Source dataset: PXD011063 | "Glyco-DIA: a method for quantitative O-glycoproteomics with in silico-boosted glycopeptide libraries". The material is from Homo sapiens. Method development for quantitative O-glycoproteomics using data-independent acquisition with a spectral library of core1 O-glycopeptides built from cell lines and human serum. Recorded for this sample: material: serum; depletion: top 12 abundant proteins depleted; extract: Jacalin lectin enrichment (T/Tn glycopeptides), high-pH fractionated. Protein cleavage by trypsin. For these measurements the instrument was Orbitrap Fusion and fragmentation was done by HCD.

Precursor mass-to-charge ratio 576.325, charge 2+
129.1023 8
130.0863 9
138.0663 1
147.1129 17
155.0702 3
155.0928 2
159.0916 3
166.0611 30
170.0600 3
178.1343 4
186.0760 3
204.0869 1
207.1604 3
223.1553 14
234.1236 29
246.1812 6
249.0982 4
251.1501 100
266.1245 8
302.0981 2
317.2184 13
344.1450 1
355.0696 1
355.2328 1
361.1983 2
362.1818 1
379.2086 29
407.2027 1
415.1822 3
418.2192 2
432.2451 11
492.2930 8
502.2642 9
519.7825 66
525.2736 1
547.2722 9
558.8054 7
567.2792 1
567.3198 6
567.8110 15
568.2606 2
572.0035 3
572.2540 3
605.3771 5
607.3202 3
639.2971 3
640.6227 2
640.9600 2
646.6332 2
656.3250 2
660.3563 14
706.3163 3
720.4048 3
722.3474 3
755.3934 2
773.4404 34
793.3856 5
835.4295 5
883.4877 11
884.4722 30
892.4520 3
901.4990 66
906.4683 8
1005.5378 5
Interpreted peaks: 129.1023 = y1-H2O+, 130.0863 = y1-NH3+, 147.1129 = y1+, 223.1553 = a2+, 251.1501 = b2+, 355.2328 = int. LQL, 361.1983 = b3-H2O+, 362.1818 = b3-NH3+, 379.2086 = b3+, 492.2930 = b4+, 547.2722 = y5+, 567.3198 = precursor-H2O++, 567.8110 = precursor-NH3++, 605.3771 = b5+, 660.3563 = y6+, 773.4404 = y7+, 883.4877 = y8-H2O+, 884.4722 = y8-NH3+, 901.4990 = y8+, 1005.5378 = b9+
Interpretation: HLQLLEEAAK
P(correct): 90%
Also possible: LHQLLEEAAK (5%)
The order of two neighbouring residues is in doubt.
Modifications: none
Calculated mass: 1150.6346 Da
Source protein: DNA replication licensing factor MCM5 (MCM5, P33992)
Residues: 95-104
Observed mass: 1150.635 Da
Peptide ends: one end was not made by the enzyme